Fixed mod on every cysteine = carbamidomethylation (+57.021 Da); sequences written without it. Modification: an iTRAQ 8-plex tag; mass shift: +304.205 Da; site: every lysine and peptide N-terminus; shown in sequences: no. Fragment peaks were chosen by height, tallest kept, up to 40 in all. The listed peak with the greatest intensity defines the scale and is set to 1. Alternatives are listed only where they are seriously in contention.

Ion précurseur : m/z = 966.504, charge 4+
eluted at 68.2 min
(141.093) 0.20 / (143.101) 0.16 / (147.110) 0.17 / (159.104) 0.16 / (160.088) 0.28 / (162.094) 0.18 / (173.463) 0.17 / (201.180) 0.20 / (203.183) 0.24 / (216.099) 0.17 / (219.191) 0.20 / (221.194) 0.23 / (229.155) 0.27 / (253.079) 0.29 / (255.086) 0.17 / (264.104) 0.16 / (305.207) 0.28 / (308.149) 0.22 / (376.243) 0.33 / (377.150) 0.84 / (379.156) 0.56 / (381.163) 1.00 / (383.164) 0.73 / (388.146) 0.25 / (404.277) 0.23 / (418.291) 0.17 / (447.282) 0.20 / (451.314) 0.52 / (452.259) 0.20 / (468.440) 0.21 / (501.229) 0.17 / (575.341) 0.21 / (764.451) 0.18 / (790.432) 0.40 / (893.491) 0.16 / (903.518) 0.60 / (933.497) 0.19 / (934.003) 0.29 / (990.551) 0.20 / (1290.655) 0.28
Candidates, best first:
  AAQSQLSQGDLVVAIDGVNTDTMTHLEAQNK	probable, 90%
Cleavages seen: 10 of 30 | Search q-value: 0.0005 | Neutral mass: 3861.987 Da | Stretches of unproven order: S4-Q5, Q8-D10, L11-L26, A28-N30
Labelled peaks: [(305.21, "whole tag"), (376.24, "b1"), (388.15, "internal SQGD"), (447.28, "b2"), (451.31, "y1"), (575.34, "b3"), (764.45, "y4"), (790.43, "b5"), (893.49, "y5"), (903.52, "b6"), (990.55, "b7"), (1290.66, "b10")]

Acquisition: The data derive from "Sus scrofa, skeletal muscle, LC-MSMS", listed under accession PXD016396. The analysed material came from Sus scrofa domesticus. Sample conditions: run type: fraction series; strain: Duroc x Landrace x Large White crossbred; material: longissimus dorsi skeletal muscle; multiplexed diets: control (1.31% lysine), lysine deficiency (0.83% lysine), lysine rescue, pooled reference; fraction: 14. Peptides were generated by digestion with trypsin. MS instrument: Orbitrap Fusion | fragmentation: HCD.